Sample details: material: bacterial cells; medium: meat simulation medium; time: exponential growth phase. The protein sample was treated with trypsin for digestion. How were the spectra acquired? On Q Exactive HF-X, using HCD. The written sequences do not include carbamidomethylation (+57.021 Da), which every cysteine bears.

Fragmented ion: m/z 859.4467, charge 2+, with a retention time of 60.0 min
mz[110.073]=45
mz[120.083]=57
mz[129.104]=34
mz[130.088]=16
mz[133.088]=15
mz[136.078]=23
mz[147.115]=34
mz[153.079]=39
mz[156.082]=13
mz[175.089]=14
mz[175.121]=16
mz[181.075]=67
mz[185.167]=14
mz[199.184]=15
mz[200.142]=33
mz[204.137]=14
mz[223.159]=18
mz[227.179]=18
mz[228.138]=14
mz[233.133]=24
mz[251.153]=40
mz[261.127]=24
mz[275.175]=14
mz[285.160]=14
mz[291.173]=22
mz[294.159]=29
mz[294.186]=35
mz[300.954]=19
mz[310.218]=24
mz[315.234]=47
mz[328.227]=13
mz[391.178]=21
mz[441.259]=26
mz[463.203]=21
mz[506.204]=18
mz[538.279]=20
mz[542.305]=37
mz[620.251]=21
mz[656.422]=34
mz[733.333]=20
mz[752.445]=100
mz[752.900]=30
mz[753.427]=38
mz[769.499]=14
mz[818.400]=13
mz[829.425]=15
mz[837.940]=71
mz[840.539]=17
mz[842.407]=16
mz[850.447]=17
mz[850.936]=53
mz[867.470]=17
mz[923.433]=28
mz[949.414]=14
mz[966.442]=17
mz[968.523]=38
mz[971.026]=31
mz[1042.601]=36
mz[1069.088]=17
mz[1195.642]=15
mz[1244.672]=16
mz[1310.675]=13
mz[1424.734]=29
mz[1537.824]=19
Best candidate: [Carbamyl]-HLNDNITDPITFFK
Est. probability: 90%
Elemental formula: C78H116N20O24
Monoisotopic mass: 1716.8471 Da
Intensity explained: 51%
Bond coverage: 10 of 13
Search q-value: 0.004
Observed mass: 1716.879 Da
Order not shown by the fragments: D4-I6, P9-I10
Peak annotations: {"752.445": "y6", "181.075": "b1", "120.083": "immonium F", "850.936": "parent-NH3^2", "110.073": "immonium H", "153.079": "a1", "968.523": "y8", "542.305": "y4", "294.186": "y2", "129.104": "y1-H2O", "147.115": "y1", "200.142": "internal LN-CO", "1424.734": "y12", "294.159": "b2", "441.259": "y3", "620.251": "b5-NH3", "391.178": "b3-NH3", "733.333": "b6-NH3", "1537.824": "y13", "506.204": "b4-NH3", "966.442": "b8", "850.447": "y7-NH3", "867.470": "y7", "130.088": "y1-NH3", "228.138": "internal LN", "949.414": "b8-NH3", "1310.675": "y11"}